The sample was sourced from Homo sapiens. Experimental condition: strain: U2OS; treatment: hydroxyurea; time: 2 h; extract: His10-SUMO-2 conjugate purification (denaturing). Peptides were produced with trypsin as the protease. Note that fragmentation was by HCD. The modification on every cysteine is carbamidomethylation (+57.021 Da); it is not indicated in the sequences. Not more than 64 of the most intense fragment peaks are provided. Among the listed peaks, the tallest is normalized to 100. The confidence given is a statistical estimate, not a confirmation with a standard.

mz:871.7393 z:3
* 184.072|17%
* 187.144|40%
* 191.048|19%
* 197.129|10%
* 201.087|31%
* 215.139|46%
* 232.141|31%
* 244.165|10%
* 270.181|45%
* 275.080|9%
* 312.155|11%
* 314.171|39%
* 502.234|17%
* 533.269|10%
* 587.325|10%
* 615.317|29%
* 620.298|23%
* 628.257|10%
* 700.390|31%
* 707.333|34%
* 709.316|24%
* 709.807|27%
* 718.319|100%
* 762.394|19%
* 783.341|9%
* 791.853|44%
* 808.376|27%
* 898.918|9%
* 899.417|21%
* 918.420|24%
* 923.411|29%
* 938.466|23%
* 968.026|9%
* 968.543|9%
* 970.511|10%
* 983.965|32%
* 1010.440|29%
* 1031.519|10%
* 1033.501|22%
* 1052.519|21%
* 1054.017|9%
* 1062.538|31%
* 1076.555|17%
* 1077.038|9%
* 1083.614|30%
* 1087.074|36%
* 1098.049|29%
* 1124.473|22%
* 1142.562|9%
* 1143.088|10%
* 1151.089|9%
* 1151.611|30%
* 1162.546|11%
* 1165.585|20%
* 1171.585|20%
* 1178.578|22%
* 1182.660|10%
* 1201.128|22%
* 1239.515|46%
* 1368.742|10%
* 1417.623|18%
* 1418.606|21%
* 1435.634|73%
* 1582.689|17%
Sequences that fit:
1) AELMGISTDIFPVDNSDTSSSVDGR (prob. 99%)
Modifications: none
Calculated mass: 2612.1912 Da
Precursor error: +1.9 ppm
Matched intensity: 53%
Bonds covered: 16 of 24
From protein: PHD finger protein 14 (PHF14, O94880)
Order not shown by the fragments: A1-E2, M4-G5, S7-D9, P12-V13, S21-D23, G24-R25
Explained peaks:
* 184.072|17% [?]
* 187.144|40% [?]
* 191.048|19% [?]
* 197.129|10% [internal PV]
* 201.087|31% [b2]
* 215.139|46% [?]
* 232.141|31% [y2]
* 244.165|10% [?]
* 270.181|45% [?]
* 275.080|9% [?]
* 312.155|11% [internal PVD]
* 314.171|39% [b3]
* 502.234|17% [b5]
* 533.269|10% [y5]
* 587.325|10% [a6]
* 615.317|29% [b6]
* 620.298|23% [y6]
* 628.257|10% [internal PVDNSD]
* 700.390|31% [?]
* 707.333|34% [y7]
* 709.316|24% [y14-H2O(2+)]
* 709.807|27% [y14-NH3(2+)]
* 718.319|100% [y14(2+)]
* 762.394|19% [?]
* 783.341|9% [y15-NH3(2+)]
* 791.853|44% [y15(2+)]
* 808.376|27% [y8]
* 898.918|9% [?]
* 899.417|21% [?]
* 918.420|24% [b9]
* 923.411|29% [y9]
* 938.466|23% [?]
* 968.026|9% [?]
* 968.543|9% [?]
* 970.511|10% [?]
* 983.965|32% [?]
* 1010.440|29% [y10]
* 1031.519|10% [b10]
* 1033.501|22% [?]
* 1052.519|21% [?]
* 1054.017|9% [?]
* 1062.538|31% [?]
* 1076.555|17% [?]
* 1077.038|9% [?]
* 1083.614|30% [?]
* 1087.074|36% [?]
* 1098.049|29% [?]
* 1124.473|22% [y11]
* 1142.562|9% [?]
* 1143.088|10% [?]
* 1151.089|9% [?]
* 1151.611|30% [?]
* 1162.546|11% [?]
* 1165.585|20% [?]
* 1171.585|20% [?]
* 1178.578|22% [b11]
* 1182.660|10% [?]
* 1201.128|22% [?]
* 1239.515|46% [y12]
* 1368.742|10% [?]
* 1417.623|18% [y14-H2O]
* 1418.606|21% [y14-NH3]
* 1435.634|73% [y14]
* 1582.689|17% [y15]